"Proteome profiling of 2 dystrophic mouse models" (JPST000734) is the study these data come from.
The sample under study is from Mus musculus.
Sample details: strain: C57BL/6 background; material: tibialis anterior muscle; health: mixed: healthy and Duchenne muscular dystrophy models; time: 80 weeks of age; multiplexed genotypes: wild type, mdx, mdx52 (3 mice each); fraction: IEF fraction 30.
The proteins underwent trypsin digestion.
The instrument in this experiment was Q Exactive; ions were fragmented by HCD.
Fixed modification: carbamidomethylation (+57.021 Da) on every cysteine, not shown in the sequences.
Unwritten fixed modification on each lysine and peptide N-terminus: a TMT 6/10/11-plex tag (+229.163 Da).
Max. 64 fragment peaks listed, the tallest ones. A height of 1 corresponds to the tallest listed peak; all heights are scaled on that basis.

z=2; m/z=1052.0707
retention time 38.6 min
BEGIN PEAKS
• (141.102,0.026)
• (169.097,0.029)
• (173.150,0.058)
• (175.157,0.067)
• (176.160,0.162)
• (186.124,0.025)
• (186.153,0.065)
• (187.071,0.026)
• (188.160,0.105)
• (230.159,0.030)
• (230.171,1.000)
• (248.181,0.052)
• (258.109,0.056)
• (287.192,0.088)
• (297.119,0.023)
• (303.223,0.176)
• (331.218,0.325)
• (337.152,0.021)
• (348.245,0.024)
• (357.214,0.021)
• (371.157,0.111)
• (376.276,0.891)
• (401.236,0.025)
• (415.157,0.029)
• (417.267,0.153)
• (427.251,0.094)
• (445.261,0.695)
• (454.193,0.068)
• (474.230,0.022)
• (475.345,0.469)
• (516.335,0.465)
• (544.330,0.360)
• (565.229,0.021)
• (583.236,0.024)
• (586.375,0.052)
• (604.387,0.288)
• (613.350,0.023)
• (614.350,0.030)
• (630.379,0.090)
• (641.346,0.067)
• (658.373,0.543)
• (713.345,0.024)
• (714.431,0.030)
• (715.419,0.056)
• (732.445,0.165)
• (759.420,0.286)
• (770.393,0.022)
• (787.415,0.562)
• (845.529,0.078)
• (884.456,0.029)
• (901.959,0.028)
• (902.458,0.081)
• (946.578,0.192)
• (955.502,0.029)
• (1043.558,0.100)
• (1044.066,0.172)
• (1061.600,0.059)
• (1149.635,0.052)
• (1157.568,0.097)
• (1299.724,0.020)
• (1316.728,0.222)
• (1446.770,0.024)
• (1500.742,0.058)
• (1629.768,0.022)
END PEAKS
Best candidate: TNVNEPASDTLQEVK
Confidence: very strong
Modifications: only the fixed ones | Elemental formula: C84[13C]8H153N21[15N]2O32 | Precursor error: +0.4 ppm | Intensity explained: 85% | Bonds covered: 13 of 14
Peak identities: PA-CO internal at 141.10, PA internal at 169.10, intact tag at 230.17, QE internal at 258.11, a1 at 303.22, b1 at 331.22, PASD internal at 371.16, y1 at 376.28, a2 at 417.27, b2-H2O at 427.25, b2 at 445.26, y2 at 475.35, a3 at 516.34, b3 at 544.33, y3-H2O at 586.38, y3 at 604.39, a4 at 630.38, b4-NH3 at 641.35, b4 at 658.37, y4-H2O at 714.43, y4-NH3 at 715.42, y4 at 732.45, a5 at 759.42, b5-NH3 at 770.39, b5 at 787.42, y5 at 845.53, y6 at 946.58, b7 at 955.50, parent-NH3 2+ at 1043.56, parent-NH3 2+ isotope at 1044.07, y7 at 1061.60, b9 at 1157.57, y10 at 1316.73